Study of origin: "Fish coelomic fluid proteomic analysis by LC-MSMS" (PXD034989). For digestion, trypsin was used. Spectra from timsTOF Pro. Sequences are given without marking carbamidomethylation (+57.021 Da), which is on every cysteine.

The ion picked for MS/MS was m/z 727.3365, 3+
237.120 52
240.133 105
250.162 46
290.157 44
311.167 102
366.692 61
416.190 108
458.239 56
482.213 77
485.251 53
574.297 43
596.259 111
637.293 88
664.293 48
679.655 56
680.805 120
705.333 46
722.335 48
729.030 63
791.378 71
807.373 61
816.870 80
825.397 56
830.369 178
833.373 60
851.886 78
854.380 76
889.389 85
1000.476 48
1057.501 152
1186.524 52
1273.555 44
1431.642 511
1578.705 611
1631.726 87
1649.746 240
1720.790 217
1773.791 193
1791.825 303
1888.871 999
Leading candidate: GSFPAAAFASSEGLGPHNFCR
ID confidence: 99%
Other contenders: nothing close
Mods: only the fixed ones | Error: -1.3 ppm | Intensity explained: 77% | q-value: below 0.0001 | Neutral mass: 2178.988 Da | Residues the ladder does not order: G1-F3, S11-E12, L14-G15, P16-H17, F19-R21
Explained peaks: 482.213: y3, 596.259: y4, 830.369: y6, 1000.476: y8, 1057.501: y9, 637.293: y11^2+, 680.805: y12^2+, 1431.642: y13, 1578.705: y14, 1649.746: y15, 1720.790: y16, 1791.825: y17, 1888.871: y18, 1631.726: y15-H2O, 816.870: y15-NH3^2+, 851.886: y16-H2O^2+, 1773.791: y17-H2O, 240.133: PAA internal, 458.239: PAAAF internal